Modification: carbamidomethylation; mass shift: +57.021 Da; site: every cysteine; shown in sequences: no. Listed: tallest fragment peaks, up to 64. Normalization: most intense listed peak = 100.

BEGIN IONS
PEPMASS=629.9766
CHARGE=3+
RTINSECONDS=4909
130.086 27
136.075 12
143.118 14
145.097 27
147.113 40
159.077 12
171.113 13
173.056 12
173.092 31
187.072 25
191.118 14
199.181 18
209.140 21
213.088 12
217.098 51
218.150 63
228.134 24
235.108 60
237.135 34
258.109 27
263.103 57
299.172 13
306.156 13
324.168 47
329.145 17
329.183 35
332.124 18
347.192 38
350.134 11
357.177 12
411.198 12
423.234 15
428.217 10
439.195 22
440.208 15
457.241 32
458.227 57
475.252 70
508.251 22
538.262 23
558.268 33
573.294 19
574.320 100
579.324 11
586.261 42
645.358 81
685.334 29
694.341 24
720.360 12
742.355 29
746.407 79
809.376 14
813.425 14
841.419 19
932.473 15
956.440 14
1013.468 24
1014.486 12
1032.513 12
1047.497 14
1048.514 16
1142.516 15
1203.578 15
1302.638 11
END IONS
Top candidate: FDSVHVGVDGETAVQEAK
Estimated probability: 0.99
Calculated monoisotopic mass: 1886.9010 Da
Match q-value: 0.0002
Protein match: 32 kDa GBP (lec-2, Q20684)
Species: Caenorhabditis elegans
Observed mass: 1886.908 Da
Order not shown by the fragments: F1-D2
Fragment matches: y1-NH3 (130.086), AV-CO internal (143.118), TA-CO internal (145.097), y1 (147.113), GE-CO internal (159.077), AV internal (171.113), DG internal (173.056), TA internal (173.092), GE internal (187.072), VH-CO internal (209.140), y2 (218.150), VQ internal (228.134), a2 (235.108), VH internal (237.135), QE internal (258.109), b2 (263.103), AVQ internal (299.172), SVH-H2O internal (306.156), SVH internal (324.168), QEA internal (329.145), y3-H2O (329.183), b3-H2O (332.124), y3 (347.192), b3 (350.134), VQE internal (357.177), SVHV internal (423.234), AVQE internal (428.217), DSVH internal (439.195), y4-H2O (457.241), y4-NH3 (458.227), y4 (475.252), a5 (558.268), y5 (574.320), b5 (586.261), y6 (645.358), b6 (685.334), y14 2+ (720.360), b7 (742.355), y7 (746.407), a8 (813.425), b8 (841.419), y9 (932.473), b9 (956.440), b10 (1013.468), y10 (1047.497), b11 (1142.516), y12 (1203.578), y13 (1302.638)

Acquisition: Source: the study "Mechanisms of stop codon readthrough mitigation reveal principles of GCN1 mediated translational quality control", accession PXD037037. The study covers Caenorhabditis elegans and Homo sapiens. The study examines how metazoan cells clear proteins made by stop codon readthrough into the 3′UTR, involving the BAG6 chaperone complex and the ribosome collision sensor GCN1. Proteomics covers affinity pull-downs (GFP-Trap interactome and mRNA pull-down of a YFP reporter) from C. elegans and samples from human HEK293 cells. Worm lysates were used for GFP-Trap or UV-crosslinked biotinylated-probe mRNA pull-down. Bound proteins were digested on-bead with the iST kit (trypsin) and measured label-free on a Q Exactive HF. The proteins were cleaved with trypsin. Fragment spectra were generated by HCD and measured on Q Exactive HF.